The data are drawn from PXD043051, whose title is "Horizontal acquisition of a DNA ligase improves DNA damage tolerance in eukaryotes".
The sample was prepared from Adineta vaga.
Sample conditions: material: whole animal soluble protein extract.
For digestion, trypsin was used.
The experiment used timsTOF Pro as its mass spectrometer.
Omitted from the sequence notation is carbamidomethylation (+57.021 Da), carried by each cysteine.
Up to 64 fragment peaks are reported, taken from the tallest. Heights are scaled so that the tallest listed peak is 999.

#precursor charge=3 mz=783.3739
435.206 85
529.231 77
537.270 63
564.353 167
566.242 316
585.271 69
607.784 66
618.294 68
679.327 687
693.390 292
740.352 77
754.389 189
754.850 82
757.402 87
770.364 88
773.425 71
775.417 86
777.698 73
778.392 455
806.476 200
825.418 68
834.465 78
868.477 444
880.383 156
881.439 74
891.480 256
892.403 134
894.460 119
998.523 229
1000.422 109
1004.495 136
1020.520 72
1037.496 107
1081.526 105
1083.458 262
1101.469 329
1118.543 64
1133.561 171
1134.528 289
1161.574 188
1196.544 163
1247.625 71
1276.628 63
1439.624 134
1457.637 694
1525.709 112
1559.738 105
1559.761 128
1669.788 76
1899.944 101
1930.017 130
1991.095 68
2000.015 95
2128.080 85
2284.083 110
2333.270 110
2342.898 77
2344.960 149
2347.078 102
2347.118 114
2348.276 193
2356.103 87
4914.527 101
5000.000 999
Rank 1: MM(+15.99)IHNEDLTLNELVLMMER (likely); M(+15.99)MIHNEDLTLNELVLMMER (long shot)
Localization is not certain.
Measured neutral mass: 2347.100 Da
Annotated peaks for the leading candidate: 435.206: y3, 566.242: y4, 679.327: y5, 778.392: y6, 891.480: y7, 1020.520: y8, 529.231: b4, 1000.422: b8, 1101.469: b9, 607.784: b10^2, 1457.637: b12, 1669.788: b14, 1559.761: y13-17, 1083.458: b9-18, 1196.544: b10-18, 1439.624: b12-18, 777.698: p-17^3